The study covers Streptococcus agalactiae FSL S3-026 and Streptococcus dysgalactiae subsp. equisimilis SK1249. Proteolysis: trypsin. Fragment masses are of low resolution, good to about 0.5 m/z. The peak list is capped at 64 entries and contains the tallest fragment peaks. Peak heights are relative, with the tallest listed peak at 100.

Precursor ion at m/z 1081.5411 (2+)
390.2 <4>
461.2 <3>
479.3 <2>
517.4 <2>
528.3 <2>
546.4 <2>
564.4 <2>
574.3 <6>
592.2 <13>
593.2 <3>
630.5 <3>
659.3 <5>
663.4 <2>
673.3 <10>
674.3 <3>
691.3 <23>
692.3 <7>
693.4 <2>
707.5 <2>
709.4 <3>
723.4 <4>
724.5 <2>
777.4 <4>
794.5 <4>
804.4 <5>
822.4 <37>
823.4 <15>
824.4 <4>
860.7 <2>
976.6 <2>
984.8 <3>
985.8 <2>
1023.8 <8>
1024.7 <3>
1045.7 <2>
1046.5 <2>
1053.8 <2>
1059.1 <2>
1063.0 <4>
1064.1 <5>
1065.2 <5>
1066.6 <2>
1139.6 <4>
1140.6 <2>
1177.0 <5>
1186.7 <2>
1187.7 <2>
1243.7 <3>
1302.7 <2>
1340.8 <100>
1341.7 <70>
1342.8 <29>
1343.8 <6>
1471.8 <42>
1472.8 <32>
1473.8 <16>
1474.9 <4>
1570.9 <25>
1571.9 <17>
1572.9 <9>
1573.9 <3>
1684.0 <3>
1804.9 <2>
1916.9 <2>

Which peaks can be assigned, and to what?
{"390.2": "b3-H2O+", "461.2": "b4-H2O+", "564.4": "a5+", "574.3": "b5-H2O+", "592.2": "b5+", "593.2": "b5+ isotope", "630.5": "y6+", "663.4": "a6+", "673.3": "b6-H2O+", "691.3": "b6+", "692.3": "b6+ isotope", "794.5": "a7+", "804.4": "b7-H2O+", "822.4": "b7+", "823.4": "b7+ isotope", "976.6": "b9+", "1139.6": "b10+", "1140.6": "b10+ isotope", "1243.7": "y11+", "1340.8": "y12+", "1341.7": "y12+ isotope", "1471.8": "y13+", "1472.8": "y13+ isotope", "1570.9": "y14+", "1571.9": "y14+ isotope", "1684.0": "y15+", "1916.9": "b17+"}

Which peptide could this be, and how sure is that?
EYDAIVMPGYYTETGLIVK [confident]